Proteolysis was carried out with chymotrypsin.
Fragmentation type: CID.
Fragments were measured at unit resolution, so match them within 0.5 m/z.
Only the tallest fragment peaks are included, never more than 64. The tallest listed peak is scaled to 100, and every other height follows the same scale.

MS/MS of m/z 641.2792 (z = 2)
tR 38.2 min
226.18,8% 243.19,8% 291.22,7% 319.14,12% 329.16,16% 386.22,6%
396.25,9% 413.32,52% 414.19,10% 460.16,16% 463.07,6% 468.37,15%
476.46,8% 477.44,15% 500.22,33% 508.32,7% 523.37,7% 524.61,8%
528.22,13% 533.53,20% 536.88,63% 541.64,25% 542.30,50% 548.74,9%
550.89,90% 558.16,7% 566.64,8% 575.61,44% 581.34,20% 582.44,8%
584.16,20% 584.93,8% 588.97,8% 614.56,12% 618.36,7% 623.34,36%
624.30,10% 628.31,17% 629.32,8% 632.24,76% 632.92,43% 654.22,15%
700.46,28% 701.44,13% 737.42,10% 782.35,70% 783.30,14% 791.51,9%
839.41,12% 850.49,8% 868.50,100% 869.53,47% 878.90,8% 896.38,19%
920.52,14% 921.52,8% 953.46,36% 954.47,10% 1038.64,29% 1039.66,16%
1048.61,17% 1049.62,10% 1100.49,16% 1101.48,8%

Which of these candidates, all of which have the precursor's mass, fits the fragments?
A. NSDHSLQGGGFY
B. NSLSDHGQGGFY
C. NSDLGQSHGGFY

The answer is A, NSDHSLQGGGFY. b and y ion matches: 14 for A, 11 for B and 9 for C.

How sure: very strong, 99%
Marked peaks: {"329.16": "y2", "386.22": "y3", "500.22": "y5", "628.31": "y6", "654.22": "b6", "782.35": "b7", "839.41": "b8", "896.38": "b9", "953.46": "b10", "477.44": "b10 2+", "1100.49": "b11", "550.89": "b11 2+", "632.24": "precursor-H2O 2+", "629.32": "y6 iso1", "783.30": "b7 iso1", "954.47": "b10 iso1", "1101.48": "b11 iso1"}